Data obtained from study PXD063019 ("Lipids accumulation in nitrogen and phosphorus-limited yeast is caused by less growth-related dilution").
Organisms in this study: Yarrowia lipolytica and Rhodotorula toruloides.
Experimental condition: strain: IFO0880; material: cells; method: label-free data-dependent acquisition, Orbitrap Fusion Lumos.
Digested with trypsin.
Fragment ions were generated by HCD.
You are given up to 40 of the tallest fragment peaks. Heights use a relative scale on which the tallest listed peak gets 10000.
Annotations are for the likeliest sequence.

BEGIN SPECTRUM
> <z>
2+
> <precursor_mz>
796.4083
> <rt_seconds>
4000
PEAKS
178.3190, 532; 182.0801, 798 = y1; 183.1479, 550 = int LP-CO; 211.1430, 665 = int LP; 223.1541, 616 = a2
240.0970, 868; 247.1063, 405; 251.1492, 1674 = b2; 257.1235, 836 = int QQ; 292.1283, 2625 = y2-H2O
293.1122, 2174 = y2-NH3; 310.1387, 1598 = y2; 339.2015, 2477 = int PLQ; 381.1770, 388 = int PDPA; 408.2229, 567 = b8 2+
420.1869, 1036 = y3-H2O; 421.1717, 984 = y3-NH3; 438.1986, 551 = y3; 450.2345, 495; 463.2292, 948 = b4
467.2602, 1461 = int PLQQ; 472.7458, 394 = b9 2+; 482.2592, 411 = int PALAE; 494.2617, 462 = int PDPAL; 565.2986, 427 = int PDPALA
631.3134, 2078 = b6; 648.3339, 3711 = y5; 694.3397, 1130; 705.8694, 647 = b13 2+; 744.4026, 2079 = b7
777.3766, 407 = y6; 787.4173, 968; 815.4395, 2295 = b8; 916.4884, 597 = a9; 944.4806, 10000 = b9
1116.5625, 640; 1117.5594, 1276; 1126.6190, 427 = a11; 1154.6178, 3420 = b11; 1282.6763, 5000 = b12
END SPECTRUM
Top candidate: HLPDPALAEPLQQY
How sure: 99%
Alternatives: -
Modified residues: none
Monoisotopic mass: 1590.8042 Da
Error: -1.4 ppm
Explained intensity: 89%
Bonds covered: 9 of 13
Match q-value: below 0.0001
From protein: Phosphoribosylaminoimidazole-succinocarboxamide synthase (FGENESH: predicted gene_1.763, A0A0K3C8G2)
Observed mass: 1590.802 Da
Termini: one end was not made by the enzyme